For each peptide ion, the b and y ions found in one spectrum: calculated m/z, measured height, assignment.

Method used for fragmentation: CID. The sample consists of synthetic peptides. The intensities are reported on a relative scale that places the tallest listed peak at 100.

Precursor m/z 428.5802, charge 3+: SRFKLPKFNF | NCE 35
BEGIN PEAKS
166.086; I=26 = y1,
244.140; I=5 = b2,
260.156; I=4 = b4^2+,
278.150; I=1 = y4^2+,
280.129; I=1 = y2,
316.698; I=100 = b5^2+,
326.676; I=54 = y5^2+,
365.224; I=9 = b6^2+,
383.218; I=26 = y6^2+,
391.209; I=4 = b3,
427.198; I=1 = y3,
447.266; I=1 = y7^2+,
502.806; I=19 = b8^2+,
519.304; I=39 = b4,
555.293; I=3 = y4,
559.827; I=78 = b9^2+,
632.388; I=21 = b5,
652.345; I=78 = y5,
729.441; I=1 = b6,
765.429; I=4 = y6,
857.536; I=1 = b7,
893.524; I=1 = y7
END PEAKS

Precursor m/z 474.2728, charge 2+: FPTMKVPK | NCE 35
BEGIN PEAKS
147.113; I=3 = y1,
244.166; I=27 = y2,
245.128; I=25 = b2,
301.688; I=1 = y5^2+,
303.159; I=1 = b5^2+,
343.234; I=57 = y3,
346.176; I=5 = b3,
352.212; I=34 = y6^2+,
400.739; I=100 = y7^2+,
401.220; I=46 = b7^2+,
477.217; I=1 = b4,
602.369; I=16 = y5,
605.312; I=9 = b5,
703.417; I=71 = y6,
704.380; I=59 = b6,
800.470; I=13 = y7,
801.433; I=12 = b7
END PEAKS

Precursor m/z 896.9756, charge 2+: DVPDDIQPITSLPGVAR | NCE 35
BEGIN PEAKS
312.155; I=1 = b3,
345.224; I=1 = y3,
400.735; I=1 = y8^2+,
402.246; I=1 = y4,
427.182; I=1 = b4,
499.299; I=23 = y5,
505.803; I=1 = y10^2+,
542.209; I=1 = b5,
569.833; I=2 = y11^2+,
612.383; I=4 = y6,
626.375; I=1 = y12^2+,
655.293; I=7 = b6,
683.888; I=1 = y13^2+,
699.415; I=6 = y7,
783.352; I=13 = b7,
789.928; I=100 = y15^2+,
800.462; I=7 = y8,
839.462; I=1 = y16^2+,
880.405; I=1 = b8,
913.547; I=1 = y9,
993.489; I=5 = b9,
1010.599; I=49 = y10,
1094.536; I=4 = b10,
1138.658; I=16 = y11,
1181.568; I=3 = b11,
1251.742; I=2 = y12,
1294.652; I=16 = b12,
1366.769; I=1 = y13,
1391.705; I=1 = b13,
1448.727; I=1 = b14,
1481.796; I=1 = y14,
1547.795; I=6 = b15,
1578.849; I=1 = y15,
1618.832; I=1 = b16
END PEAKS

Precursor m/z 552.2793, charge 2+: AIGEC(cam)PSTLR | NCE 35
BEGIN PEAKS
175.119; I=1 = y1,
185.128; I=16 = b2,
242.150; I=6 = b3,
287.171; I=1 = y5^2+,
288.203; I=4 = y2,
367.187; I=18 = y6^2+,
371.193; I=23 = b4,
389.251; I=4 = y3,
431.708; I=4 = y7^2+,
460.219; I=47 = y8^2+,
476.283; I=3 = y4,
516.761; I=11 = y9^2+,
531.223; I=24 = b5,
573.336; I=62 = y5,
628.276; I=1 = b6,
715.308; I=2 = b7,
733.366; I=71 = y6,
816.356; I=3 = b8,
862.409; I=10 = y7,
919.430; I=100 = y8,
929.440; I=4 = b9
END PEAKS